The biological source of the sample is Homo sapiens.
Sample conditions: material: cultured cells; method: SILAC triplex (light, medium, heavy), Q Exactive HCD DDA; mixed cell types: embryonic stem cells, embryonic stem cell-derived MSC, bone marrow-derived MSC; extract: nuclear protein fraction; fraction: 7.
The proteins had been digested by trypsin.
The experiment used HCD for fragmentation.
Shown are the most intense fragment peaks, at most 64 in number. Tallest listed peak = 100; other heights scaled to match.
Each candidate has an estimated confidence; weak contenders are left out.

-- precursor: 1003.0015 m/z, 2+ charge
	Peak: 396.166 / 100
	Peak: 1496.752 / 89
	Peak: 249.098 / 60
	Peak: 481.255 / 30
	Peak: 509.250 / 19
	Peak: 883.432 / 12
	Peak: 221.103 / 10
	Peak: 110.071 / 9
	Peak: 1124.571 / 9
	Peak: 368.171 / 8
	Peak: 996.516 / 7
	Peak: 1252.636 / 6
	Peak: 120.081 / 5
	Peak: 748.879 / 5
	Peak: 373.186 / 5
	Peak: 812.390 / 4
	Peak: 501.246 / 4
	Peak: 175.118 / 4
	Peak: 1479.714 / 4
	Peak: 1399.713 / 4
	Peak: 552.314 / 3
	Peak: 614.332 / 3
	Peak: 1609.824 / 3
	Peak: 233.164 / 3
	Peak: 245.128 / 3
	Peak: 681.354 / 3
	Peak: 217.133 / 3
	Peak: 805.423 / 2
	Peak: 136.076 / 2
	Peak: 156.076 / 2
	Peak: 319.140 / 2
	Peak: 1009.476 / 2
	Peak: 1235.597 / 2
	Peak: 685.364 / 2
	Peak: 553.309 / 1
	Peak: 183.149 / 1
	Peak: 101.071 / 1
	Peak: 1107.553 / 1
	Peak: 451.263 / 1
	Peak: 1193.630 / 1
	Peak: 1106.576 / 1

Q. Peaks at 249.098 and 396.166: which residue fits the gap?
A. A gap of 147.068 fits phenylalanine (F), residue mass 147.068.

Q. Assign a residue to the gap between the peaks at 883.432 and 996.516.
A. The interval measures 113.084 and matches leucine or isoleucine (L/I), residue mass 113.084.

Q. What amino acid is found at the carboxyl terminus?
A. Arginine, written R.

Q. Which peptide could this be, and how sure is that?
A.
1) (pyro)-QHFIPFQQIAMETYIR - firm, 99%

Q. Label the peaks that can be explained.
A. b3 = 396.166, y12 = 1496.752, b2 = 249.098, a4 = 481.255, b4 = 509.250, y7 = 883.432, a2 = 221.103, Imm-H = 110.071, y9 = 1124.571, a3 = 368.171, y8 = 996.516, y10 = 1252.636, Imm-F = 120.081, y12(2+) = 748.879, internal PFQ = 373.186, y6 = 812.390, internal PFQQ = 501.246, y1 = 175.118, y12-NH3 = 1479.714, y4 = 552.314, internal PFQQI = 614.332, y13 = 1609.824, internal PF = 245.128, y5 = 681.354, internal PF-CO = 217.133, y13(2+) = 805.423, Imm-Y = 136.076, y10-NH3 = 1235.597, internal PFQQIA = 685.364, Imm-Q = 101.071, y9-NH3 = 1107.553, y3 = 451.263

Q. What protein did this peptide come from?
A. Dedicator of cytokinesis protein 5 (DOCK5, Q9H7D0), residues 343 to 358.